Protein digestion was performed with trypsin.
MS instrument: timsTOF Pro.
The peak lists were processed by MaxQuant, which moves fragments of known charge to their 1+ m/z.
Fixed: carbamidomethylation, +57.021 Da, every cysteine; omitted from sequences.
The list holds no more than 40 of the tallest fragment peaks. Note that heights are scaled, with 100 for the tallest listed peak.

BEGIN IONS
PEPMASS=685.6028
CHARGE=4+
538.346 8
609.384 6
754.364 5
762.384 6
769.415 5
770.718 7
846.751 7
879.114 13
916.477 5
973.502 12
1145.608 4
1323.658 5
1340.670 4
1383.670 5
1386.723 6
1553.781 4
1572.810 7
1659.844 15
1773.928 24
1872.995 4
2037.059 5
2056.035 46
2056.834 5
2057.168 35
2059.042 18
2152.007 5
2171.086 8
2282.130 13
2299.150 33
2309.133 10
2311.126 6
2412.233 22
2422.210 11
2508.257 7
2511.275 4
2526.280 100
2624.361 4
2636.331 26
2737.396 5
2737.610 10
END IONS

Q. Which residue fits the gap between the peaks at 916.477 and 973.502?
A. Peak-to-peak difference 57.025; matches glycine (G), residue mass 57.021.

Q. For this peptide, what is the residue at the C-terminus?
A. R, arginine.

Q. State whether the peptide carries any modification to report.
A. No, there is none to report.

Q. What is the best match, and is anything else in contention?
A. NVNIQNFHISWKDGLGFCALIHR, 99%

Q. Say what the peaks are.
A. y4 at 538.346 | y5 at 609.384 | y6 at 769.415 | y7 at 916.477 | y8 at 973.502 | y12 at 1386.723 | y13 at 1572.810 | y14 at 1659.844 | y18 at 2171.086 | y19-NH3 at 2282.130 | y19 at 2299.150 | y20 at 2412.233 | y21-H2O at 2508.257 | y21 at 2526.280

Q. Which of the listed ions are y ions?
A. y4, y5, y6, y7, y8, y12, y13, y14, y18, y19, y20 and y21.

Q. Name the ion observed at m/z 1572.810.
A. The peak at m/z 1572.810 is y13: the last 13 residues (WKDGLGFCALIHR), charge 1+.

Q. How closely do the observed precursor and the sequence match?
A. Theory gives m/z 685.6039; the error is then -1.6 ppm.